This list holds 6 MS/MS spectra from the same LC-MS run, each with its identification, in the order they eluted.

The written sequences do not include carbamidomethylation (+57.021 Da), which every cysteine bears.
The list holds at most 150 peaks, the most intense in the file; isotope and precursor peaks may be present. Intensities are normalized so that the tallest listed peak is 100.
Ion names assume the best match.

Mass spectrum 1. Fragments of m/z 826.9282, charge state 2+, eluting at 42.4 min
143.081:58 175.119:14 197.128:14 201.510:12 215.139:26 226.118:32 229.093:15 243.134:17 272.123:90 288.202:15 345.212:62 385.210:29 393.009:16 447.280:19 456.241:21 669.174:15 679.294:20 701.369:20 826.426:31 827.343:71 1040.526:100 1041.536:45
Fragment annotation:
| m/z | ion |
|---|---|
| 345.212 | y(3) |
| 701.369 | y(7) |
| 1040.526 | y(10) |
| 143.081 | b(2) |
| 272.123 | b(3) |
| 385.210 | b(4) |
| 456.241 | y(4)-H2O |
| 215.139 | internal-EL-CO |
| 226.118 | internal-PQ |
| 229.093 | internal-NGG |
| 243.134 | internal-EL |
| 1041.536 | y(10) isotope |
First choice: AAELLDPQNGGLEPTK
Match probability: 0.90
Lower-ranked matches: nothing close
Modifications: none
Intensity explained: 70%
Protein's organism: Madurella mycetomatis

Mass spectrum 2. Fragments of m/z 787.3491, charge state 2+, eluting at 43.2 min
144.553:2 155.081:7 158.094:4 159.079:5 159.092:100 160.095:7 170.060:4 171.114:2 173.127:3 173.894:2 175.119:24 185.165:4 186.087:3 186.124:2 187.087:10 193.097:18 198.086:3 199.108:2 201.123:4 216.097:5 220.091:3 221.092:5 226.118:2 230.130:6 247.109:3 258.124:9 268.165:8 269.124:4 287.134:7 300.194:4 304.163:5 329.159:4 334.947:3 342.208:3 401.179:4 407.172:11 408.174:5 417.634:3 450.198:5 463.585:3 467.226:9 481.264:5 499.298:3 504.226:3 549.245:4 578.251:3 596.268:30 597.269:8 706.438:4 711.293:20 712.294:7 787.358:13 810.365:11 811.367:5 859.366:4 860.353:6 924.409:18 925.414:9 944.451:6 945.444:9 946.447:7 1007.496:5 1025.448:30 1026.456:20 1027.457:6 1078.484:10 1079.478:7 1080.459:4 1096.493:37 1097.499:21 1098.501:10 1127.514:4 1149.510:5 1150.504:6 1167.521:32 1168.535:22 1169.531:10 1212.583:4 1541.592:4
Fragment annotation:
| m/z | ion |
|---|---|
| 175.119 | y(1) |
| 304.163 | y(2) |
| 467.226 | y(3) |
| 596.268 | y(4) |
| 711.293 | y(5) |
| 810.365 | y(6) |
| 924.409 | y(7) |
| 1025.448 | y(8) |
| 1096.493 | y(9) |
| 1167.521 | y(10) |
| 221.092 | b(2) |
| 407.172 | b(3) |
| 549.245 | b(5) |
| 158.094 | y(1)-NH3 |
| 287.134 | y(2)-NH3 |
| 450.198 | y(3)-NH3 |
| 578.251 | y(4)-H2O |
| 504.226 | y(8)-H2O 2+ |
| 1078.484 | y(9)-H2O |
| 1149.510 | y(10)-H2O |
| 1150.504 | y(10)-NH3 |
| 193.097 | a(2) |
| 198.086 | internal-TN-H2O |
| 216.097 | internal-TN |
| 230.130 | internal-WA-CO |
| 258.124 | internal-WA |
| 329.159 | internal-WAA |
| 159.092 | imm(W) |
| 160.095 | imm(W) isotope |
| 408.174 | b(3) isotope |
| 597.269 | y(4) isotope |
| 712.294 | y(5) isotope |
| 811.367 | y(6) isotope |
| 925.414 | y(7) isotope |
| 1026.456 | y(8) isotope |
| 1027.457 | y(8) 2nd isotope |
| 1097.499 | y(9) isotope |
| 1098.501 | y(9) 2nd isotope |
| 1168.535 | y(10) isotope |
| 1169.531 | y(10) 2nd isotope |
First choice: GYWAATNVDEYER
Match probability: 0.99
Lower-ranked matches: nothing close
Modifications: none
Intensity explained: 76%
Protein's organism: Madurella mycetomatis

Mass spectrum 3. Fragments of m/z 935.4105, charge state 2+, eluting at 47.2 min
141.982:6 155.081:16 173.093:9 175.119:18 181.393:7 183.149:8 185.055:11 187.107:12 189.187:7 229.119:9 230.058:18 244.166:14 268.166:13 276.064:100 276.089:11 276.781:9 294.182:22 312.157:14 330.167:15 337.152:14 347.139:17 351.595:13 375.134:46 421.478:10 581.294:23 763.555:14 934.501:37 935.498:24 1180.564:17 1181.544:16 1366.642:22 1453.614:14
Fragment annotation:
| m/z | ion |
|---|---|
| 294.182 | y(2) |
| 581.294 | y(5) |
| 1180.564 | y(10) |
| 1366.642 | y(12) |
| 276.064 | b(2) |
| 375.134 | b(3) |
| 347.139 | a(3) |
| 187.107 | internal-SV |
| 229.119 | internal-VE |
| 312.157 | internal-ELS-H2O |
| 330.167 | internal-ELS |
First choice: CDVESVNQDELSAEFK
Match probability: 0.90
Lower-ranked matches: nothing close
Modifications: only the fixed ones
Intensity explained: 51%
Protein's organism: Madurella mycetomatis

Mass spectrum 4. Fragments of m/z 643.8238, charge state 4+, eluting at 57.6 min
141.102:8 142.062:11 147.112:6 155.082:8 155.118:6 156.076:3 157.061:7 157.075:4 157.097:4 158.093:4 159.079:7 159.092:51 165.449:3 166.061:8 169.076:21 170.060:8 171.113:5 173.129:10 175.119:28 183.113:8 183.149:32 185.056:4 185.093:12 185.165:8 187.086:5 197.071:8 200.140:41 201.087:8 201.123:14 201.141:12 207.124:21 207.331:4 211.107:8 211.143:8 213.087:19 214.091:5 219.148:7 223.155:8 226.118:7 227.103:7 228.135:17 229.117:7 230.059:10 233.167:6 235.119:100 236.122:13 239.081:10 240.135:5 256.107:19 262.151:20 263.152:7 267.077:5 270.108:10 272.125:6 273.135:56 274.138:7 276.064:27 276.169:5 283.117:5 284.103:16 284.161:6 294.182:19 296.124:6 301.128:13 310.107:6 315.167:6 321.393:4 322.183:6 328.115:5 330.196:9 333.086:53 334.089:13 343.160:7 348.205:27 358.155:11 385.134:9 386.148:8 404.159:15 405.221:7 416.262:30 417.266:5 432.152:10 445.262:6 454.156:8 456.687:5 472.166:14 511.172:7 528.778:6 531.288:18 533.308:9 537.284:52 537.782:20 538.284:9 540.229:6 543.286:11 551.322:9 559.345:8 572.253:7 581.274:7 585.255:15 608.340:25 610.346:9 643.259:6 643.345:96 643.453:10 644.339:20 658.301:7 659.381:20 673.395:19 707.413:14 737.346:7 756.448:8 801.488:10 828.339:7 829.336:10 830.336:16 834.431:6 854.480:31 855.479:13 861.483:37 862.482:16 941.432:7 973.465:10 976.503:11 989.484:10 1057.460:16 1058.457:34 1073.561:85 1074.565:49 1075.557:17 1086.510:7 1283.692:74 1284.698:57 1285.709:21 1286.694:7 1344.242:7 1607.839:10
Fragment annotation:
| m/z | ion |
|---|---|
| 175.119 | y(1) |
| 416.262 | y(3) |
| 531.288 | y(4) |
| 659.381 | y(5) |
| 330.196 | y(5) 2+ |
| 861.483 | y(7) |
| 976.503 | y(8) |
| 1073.561 | y(9) |
| 537.284 | y(9) 2+ |
| 1283.692 | y(11) |
| 301.128 | b(2) |
| 358.155 | b(3) |
| 158.093 | y(1)-NH3 |
| 528.778 | y(9)-NH3 2+ |
| 283.117 | b(2)-H2O |
| 284.103 | b(2)-NH3 |
| 273.135 | a(2) |
| 270.108 | internal-GPD |
| 328.115 | internal-PDD |
| 348.205 | internal-IPH |
| 385.134 | internal-GPDD |
| 472.166 | internal-PDDSG |
| 585.255 | internal-PDDSGI |
| 658.301 | internal-PDTTKD |
| 159.092 | imm(W) |
| 274.138 | a(2) isotope |
| 417.266 | y(3) isotope |
| 537.782 | y(9) 2+ isotope |
| 538.284 | y(9) 2+ 2nd isotope |
| 862.482 | y(7) isotope |
| 1074.565 | y(9) isotope |
| 1284.698 | y(11) isotope |
| 1285.709 | y(11) 2nd isotope |
First choice: NWGPDDSGIPHIPIPDTTKDQLR
Match probability: 0.90
Lower-ranked matches: nothing close
Modifications: none
Intensity explained: 38%
Protein's organism: Madurella mycetomatis

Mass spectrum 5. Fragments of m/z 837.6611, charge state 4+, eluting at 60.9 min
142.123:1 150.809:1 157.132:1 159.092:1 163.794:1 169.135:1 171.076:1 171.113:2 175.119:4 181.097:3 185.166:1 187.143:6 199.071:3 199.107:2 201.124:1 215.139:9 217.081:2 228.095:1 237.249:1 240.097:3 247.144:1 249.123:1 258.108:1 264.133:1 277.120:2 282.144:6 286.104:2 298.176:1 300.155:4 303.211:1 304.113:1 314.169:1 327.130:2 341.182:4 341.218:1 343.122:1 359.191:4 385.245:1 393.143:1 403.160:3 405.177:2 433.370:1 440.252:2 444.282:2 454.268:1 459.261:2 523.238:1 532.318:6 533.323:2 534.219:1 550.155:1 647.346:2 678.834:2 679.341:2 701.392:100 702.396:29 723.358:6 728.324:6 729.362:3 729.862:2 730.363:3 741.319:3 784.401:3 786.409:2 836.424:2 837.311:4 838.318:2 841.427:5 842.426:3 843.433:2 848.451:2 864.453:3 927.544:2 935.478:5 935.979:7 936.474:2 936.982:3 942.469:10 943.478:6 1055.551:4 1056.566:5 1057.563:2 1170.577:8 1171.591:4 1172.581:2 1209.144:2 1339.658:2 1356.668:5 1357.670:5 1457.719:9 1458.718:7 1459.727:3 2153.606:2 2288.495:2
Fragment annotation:
| m/z | ion |
|---|---|
| 175.119 | y(1) |
| 303.211 | y(2) |
| 532.318 | y(5) |
| 647.346 | y(6) |
| 784.401 | y(7) |
| 841.427 | y(8) |
| 942.469 | y(9) |
| 1055.551 | y(10) |
| 1170.577 | y(11) |
| 1356.668 | y(12) |
| 678.834 | y(12) 2+ |
| 1457.719 | y(13) |
| 729.362 | y(13) 2+ |
| 935.478 | y(17) 2+ |
| 215.139 | b(2) |
| 359.191 | b(4) |
| 1339.658 | y(12)-NH3 |
| 341.182 | b(4)-H2O |
| 454.268 | b(5)-H2O |
| 187.143 | a(2) |
| 282.144 | internal-PTT-H2O |
| 286.104 | internal-SES-H2O |
| 300.155 | internal-PTT |
| 304.113 | internal-SES |
| 403.160 | internal-TWD |
| 405.177 | internal-FEQ |
| 534.219 | internal-FEQE |
| 159.092 | imm(W) |
| 533.323 | y(5) isotope |
| 679.341 | y(12) 2+ isotope |
| 729.862 | y(13) 2+ isotope |
| 730.363 | y(13) 2+ 2nd isotope |
| 842.426 | y(8) isotope |
| 843.433 | y(8) 2nd isotope |
| 935.979 | y(17) 2+ isotope |
| 936.474 | y(17) 2+ 2nd isotope |
| 936.982 | y(17) 2+ 3rd isotope |
| 943.478 | y(9) isotope |
| 1171.591 | y(11) isotope |
| 1357.670 | y(12) isotope |
| 1458.718 | y(13) isotope |
| 1459.727 | y(13) 2nd isotope |
First choice: ITGSIVFEQESESAPTTITWDITGHDASAKR
Match probability: 0.90
Lower-ranked matches: nothing close
Modifications: none
Intensity explained: 42%
Protein's organism: Madurella mycetomatis

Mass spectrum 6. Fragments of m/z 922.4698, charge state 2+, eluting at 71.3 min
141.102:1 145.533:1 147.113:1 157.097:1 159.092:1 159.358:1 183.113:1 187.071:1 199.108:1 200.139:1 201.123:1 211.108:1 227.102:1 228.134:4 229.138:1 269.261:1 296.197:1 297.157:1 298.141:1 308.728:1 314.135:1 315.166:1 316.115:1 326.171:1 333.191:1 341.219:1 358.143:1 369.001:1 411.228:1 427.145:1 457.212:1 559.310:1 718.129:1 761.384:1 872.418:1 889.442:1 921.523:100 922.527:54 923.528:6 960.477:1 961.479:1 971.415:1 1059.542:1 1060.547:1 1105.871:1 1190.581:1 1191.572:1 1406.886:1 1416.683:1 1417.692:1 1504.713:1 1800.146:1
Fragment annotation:
| m/z | ion |
|---|---|
| 147.113 | y(1) |
| 333.191 | y(2) |
| 761.384 | y(6) |
| 889.442 | y(7) |
| 960.477 | y(8) |
| 1059.542 | y(9) |
| 1190.581 | y(10) |
| 1416.683 | y(12) |
| 228.134 | b(2) |
| 341.219 | b(3) |
| 872.418 | y(7)-NH3 |
| 211.108 | b(2)-NH3 |
| 411.228 | b(4)-NH3 |
| 200.139 | a(2) |
| 183.113 | internal-IS-H2O |
| 187.071 | internal-GE |
| 199.108 | internal-PE-CO |
| 201.123 | internal-IS |
| 227.102 | internal-PE |
| 297.157 | internal-NIS-H2O |
| 314.135 | internal-SPE |
| 315.166 | internal-NIS |
| 316.115 | internal-GEE |
| 358.143 | internal-PEM |
| 457.212 | internal-PEMV |
| 159.092 | imm(W) |
| 229.138 | b(2) isotope |
| 961.479 | y(8) isotope |
| 1060.547 | y(9) isotope |
| 1417.692 | y(12) isotope |
First choice: INISPEMVAQGEELWK
Match probability: 0.99
Lower-ranked matches: nothing close
Modifications: none
Intensity explained: 11%
Protein's organism: Madurella mycetomatis

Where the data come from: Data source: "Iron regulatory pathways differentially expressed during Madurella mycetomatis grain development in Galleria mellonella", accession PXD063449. The origin of the sample is Madurella mycetomatis. Experimental condition: strain: MM55; material: mycelia; treatment: iron limitation; time: 7 days; medium: iron-deplete yeast nitrogen base with glucose and glutamine, pH 6.5; extract: SDS lysate, FASP tryptic digest. The protein sample was treated with trypsin for digestion. Mass spectrometer Q Exactive, fragmentation HCD.